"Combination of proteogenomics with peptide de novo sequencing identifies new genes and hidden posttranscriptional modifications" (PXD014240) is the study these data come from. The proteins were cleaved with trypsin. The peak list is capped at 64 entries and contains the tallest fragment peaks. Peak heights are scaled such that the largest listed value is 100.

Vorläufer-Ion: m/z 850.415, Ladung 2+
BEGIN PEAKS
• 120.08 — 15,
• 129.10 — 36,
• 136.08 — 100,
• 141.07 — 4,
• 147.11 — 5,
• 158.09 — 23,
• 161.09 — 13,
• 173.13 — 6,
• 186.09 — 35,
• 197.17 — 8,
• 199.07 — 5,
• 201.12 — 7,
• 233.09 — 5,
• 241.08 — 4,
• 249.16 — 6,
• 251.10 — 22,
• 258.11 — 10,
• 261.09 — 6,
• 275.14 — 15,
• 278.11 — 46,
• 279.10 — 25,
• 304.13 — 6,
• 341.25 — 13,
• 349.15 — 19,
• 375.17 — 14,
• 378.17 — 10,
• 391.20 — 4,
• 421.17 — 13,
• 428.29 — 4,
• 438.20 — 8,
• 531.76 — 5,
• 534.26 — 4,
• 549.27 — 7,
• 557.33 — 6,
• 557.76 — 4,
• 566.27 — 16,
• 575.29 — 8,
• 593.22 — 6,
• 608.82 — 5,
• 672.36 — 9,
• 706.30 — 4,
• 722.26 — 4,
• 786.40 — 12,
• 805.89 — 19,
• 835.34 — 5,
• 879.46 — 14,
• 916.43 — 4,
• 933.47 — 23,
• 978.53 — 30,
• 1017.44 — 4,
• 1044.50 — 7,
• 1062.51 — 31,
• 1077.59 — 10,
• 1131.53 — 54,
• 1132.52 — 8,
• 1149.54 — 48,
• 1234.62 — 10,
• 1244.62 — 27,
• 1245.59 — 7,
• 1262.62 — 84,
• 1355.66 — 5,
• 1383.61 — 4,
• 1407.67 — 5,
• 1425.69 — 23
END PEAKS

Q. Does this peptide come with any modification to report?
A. No, nothing to report.

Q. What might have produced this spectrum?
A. KVLSEDNFESLYNAA (99%)

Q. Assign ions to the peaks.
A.
120.08,imm F
136.08,imm Y
158.09,int(NA-CO)
161.09,y2+
173.13,int(LS-CO)
186.09,int(NA)
201.12,int(LS)
258.11,y3-NH3+
275.14,y3+
278.11,int(YN)
341.25,b3+
349.15,int(YNA)
391.20,int(LYN)
421.17,y4-NH3+
428.29,b4+
438.20,y4+
531.76,b9++
534.26,y5-NH3+
557.33,b5+
566.27,b10-H2O++
672.36,b6+
786.40,b7+
805.89,b14++
933.47,b8+
1044.50,b9-H2O+
1062.51,b9+
1131.53,b10-H2O+
1132.52,b10-NH3+
1149.54,b10+
1244.62,b11-H2O+
1245.59,b11-NH3+
1262.62,b11+
1407.67,b12-H2O+
1425.69,b12+

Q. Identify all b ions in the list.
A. b3, b4, b5, b6, b7, b8, b9, b10, b11, b12 and b14.

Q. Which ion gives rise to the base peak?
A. m/z 136.08 is identified as imm Y, representing the immonium ion of tyrosine.